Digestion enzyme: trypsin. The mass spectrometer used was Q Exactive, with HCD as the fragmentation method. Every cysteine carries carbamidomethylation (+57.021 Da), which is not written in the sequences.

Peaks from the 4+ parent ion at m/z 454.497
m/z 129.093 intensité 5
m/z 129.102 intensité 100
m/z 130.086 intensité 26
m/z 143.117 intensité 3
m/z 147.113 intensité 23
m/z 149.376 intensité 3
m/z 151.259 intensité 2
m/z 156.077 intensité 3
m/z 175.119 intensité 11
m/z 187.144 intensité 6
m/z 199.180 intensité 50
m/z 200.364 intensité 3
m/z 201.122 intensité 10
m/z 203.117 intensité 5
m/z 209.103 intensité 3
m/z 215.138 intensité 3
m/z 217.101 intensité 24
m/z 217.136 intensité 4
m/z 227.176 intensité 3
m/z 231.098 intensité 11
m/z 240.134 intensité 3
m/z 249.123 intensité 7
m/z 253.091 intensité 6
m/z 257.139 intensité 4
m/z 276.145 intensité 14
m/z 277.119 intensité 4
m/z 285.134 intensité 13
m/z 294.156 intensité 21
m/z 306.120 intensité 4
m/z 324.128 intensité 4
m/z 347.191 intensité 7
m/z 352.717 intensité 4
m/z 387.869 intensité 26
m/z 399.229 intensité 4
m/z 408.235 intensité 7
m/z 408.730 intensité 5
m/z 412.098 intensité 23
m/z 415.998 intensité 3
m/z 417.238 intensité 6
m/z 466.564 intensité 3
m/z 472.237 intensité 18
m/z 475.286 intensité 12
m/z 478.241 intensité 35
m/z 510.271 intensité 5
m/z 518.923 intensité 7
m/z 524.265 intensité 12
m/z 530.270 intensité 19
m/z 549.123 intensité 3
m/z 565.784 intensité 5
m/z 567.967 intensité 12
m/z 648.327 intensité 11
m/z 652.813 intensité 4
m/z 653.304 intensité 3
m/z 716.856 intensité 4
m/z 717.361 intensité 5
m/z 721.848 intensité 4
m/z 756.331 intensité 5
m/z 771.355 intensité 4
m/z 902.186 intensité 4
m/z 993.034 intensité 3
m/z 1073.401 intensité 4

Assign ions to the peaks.
147.113 [y1 +K]; 347.191 [y3 +AE]; 475.286 [y4 +K]; 352.717 [y6++ +TK]; 417.238 [y7++ +E]; 510.271 [y9++ +AD]; 648.327 [y11++ +FE]; 716.856 [y12++ +H]; 478.241 [y12+++]; 530.270 [y14+++ +GV]; 567.967 [y15+++ +I]; 227.176 [b2 +II]; 129.102 [y1-H2O]; 130.086 [y1-NH3]; 408.235 [y7-H2O++]; 408.730 [y7-NH3++]; 565.784 [y10-H2O++]; 199.180 [a2]; 294.156 [internal GVH]; 717.361 [y12++ M+1]

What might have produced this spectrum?
IIGVHFEADETKKAEK
Probability correct: 0.99

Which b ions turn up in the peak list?
b2.

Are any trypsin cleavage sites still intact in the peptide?
The chain stayed uncut after K12 and K13, which makes 2.

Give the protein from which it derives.
Uncharacterized protein (TRIADDRAFT_34448, B3SEC6, Trichoplax adhaerens), residues 104 to 119 (other genes whose proteins hold it: 1).